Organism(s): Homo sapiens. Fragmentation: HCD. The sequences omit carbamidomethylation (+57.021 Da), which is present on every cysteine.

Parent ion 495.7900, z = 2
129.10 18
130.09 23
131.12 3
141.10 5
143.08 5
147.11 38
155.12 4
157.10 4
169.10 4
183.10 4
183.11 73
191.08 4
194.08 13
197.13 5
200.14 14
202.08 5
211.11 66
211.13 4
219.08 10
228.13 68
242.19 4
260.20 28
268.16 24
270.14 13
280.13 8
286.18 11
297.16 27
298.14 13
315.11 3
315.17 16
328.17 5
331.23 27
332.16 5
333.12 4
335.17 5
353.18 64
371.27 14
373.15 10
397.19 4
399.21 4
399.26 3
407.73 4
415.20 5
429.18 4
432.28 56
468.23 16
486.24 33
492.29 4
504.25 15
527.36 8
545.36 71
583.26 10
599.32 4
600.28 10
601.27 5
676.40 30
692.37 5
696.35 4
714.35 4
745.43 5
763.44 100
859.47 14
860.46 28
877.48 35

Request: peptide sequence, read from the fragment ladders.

With a charge of 2+, the precursor at m/z 495.7900 amounts to 989.565 Da as a neutral molecule.

y ions: C-terminus first, starting mass water plus a proton (19.018):
y1 147.11: +128.09 = K
y2 260.20: +113.09 = L/I
y3 331.23: +71.03 = A
y4 432.28: +101.05 = T
y5 545.36: +113.08 = L/I
y6 676.40: +131.04 = M
y7 763.44: +87.04 = S
y8 877.48: +114.04 = N
Beyond the last y ion, up to the whole peptide (MH+): 113.09 = L/I

b series (read from the N-terminus; start 1.007, a proton):
b2 228.13: +227.12 = a gap (could be A + R, or L/I + N, or Q + V, in either order)
b3 315.17: +87.04 = S

The peptide that matches is LNSMLTAIK, with a calculated mass of 989.558 Da. Note that the steps do not separate L from I.

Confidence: very likely, 90%
Explained peaks: {"147.11": "y1", "260.20": "y2", "331.23": "y3", "432.28": "y4", "545.36": "y5", "676.40": "y6", "763.44": "y7", "877.48": "y8", "228.13": "b2", "315.17": "b3", "129.10": "y1-H2O", "130.09": "y1-NH3", "242.19": "y2-H2O", "527.36": "y5-H2O", "745.43": "y7-H2O", "859.47": "y8-H2O", "860.46": "y8-NH3", "211.11": "b2-NH3", "297.16": "b3-H2O", "298.14": "b3-NH3", "429.18": "b4-NH3", "714.35": "b7-NH3", "200.14": "a2", "191.08": "int(SM-CO)", "202.08": "int(NS)", "219.08": "int(SM)", "268.16": "int(LTA-H2O)", "286.18": "int(LTA)", "315.11": "int(NSM-H2O)", "332.16": "int(SML)", "333.12": "int(NSM)", "399.26": "int(LTAI)"}